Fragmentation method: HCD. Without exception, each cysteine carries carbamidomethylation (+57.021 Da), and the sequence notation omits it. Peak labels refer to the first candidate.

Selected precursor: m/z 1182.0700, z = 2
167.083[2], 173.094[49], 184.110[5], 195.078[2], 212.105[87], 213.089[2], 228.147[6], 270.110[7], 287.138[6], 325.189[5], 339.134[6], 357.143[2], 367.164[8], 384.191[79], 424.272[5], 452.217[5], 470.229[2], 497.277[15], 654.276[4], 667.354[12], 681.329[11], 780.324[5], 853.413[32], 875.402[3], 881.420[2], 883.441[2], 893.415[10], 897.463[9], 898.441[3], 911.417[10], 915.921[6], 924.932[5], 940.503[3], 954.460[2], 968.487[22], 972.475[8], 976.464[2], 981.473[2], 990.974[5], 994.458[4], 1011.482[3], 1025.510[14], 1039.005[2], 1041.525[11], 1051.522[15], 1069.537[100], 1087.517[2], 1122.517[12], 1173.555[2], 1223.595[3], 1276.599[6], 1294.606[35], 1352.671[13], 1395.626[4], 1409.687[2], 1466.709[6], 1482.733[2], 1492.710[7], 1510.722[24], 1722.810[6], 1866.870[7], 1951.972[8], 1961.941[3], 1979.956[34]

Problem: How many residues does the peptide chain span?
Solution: The peptide has 24 residues.

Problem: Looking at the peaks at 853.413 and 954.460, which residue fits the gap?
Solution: A gap of 101.047 fits threonine (T), residue mass 101.048.

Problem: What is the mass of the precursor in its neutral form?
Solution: A neutral mass of 2362.125 Da follows from (m/z − 1.00728) × 2.

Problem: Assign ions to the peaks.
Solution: y2 at 173.09, internal PN-CO at 184.11, internal PN at 212.11, internal PD at 213.09, b2 at 228.15, y3-NH3 at 270.11, y3 at 287.14, internal PVQ at 325.19, internal PDGS at 357.14, y4-NH3 at 367.16, y4 at 384.19, b4 at 424.27, internal PDGSL at 470.23, y5 at 497.28, b6 at 667.35, y9 at 853.41, b18-H2O^2 at 881.42, b8 at 897.46, b19-H2O^2 at 924.93, y10 at 954.46, b9 at 968.49, b20-H2O^2 at 981.47, y11-NH3 at 994.46, y11 at 1011.48, b21^2 at 1039.01, b10-H2O at 1051.52, b10 at 1069.54, b22-NH3^2 at 1087.52, y12-H2O at 1122.52, prec-NH3^2 at 1173.56, y14-H2O at 1276.60, y14 at 1294.61, b13 at 1352.67, b14 at 1409.69, y16 at 1466.71, a15 at 1482.73, b15-H2O at 1492.71, b15 at 1510.72, b17 at 1722.81, b19 at 1866.87, b20-H2O at 1961.94, b20 at 1979.96

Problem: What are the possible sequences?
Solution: RAPVQDTEATPGEGTPDGSLPNPG
Estimated confidence: 99%

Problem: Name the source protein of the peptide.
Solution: Class A basic helix-loop-helix protein 15 (BHLHA15, Q7RTS1), residues 11 to 34.

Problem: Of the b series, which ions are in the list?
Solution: b2, b4, b6, b8, b9, b10, b13, b14, b15, b17, b19, b20 and b21.

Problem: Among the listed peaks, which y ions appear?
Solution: y2, y3, y4, y5, y9, y10, y11, y14 and y16.